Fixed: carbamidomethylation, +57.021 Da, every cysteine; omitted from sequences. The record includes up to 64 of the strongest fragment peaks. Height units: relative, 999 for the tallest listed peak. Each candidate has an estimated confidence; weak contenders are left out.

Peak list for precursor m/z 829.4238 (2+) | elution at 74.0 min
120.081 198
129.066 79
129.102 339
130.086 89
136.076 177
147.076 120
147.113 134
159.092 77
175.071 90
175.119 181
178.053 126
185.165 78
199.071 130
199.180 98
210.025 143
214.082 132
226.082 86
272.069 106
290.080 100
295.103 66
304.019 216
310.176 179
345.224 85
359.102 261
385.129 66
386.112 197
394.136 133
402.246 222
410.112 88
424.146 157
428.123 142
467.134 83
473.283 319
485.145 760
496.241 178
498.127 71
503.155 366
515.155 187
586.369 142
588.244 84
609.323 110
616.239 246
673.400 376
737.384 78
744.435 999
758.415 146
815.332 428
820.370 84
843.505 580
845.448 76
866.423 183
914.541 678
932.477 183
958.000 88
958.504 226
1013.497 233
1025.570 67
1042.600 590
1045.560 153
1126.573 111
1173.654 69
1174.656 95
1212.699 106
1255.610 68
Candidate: [Gln->pyro-Glu]-QCSSGLQAVASIAGGIR
How sure: very high, 99%
Formula: C68H116N22O24S
Monoisotopic mass: 1656.8254 Da
Matched intensity: 56%
Cleavages seen: 14 of 16
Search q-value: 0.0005
Protein: 3-ketoacyl-CoA thiolase, peroxisomal (ACAA1, P09110)
Location: 122-138
Residues whose order the peaks leave open: Q1-C2, G15-I16
Assigned peaks:
175.119: y1
345.224: y3
402.246: y4
473.283: y5
586.369: y6
673.400: y7
744.435: y8
843.505: y9
914.541: y10
1042.600: y11
1212.699: y13
272.069: b2
359.102: b3
503.155: b5
616.239: b6
815.332: b8
1025.570: y11-NH3
428.123: b4-H2O
485.145: b5-H2O
588.244: a6
129.066: internal AG
147.076: internal SS-CO
175.071: internal SS

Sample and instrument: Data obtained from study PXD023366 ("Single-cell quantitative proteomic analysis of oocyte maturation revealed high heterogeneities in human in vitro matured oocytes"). Sampled organism(s): Homo sapiens. Sample details: material: oocyte (single cell); time: metaphase II; treatment: in vivo maturation. Proteolysis was carried out with trypsin. The instrument was Q Exactive HF, and the fragmentation method was HCD.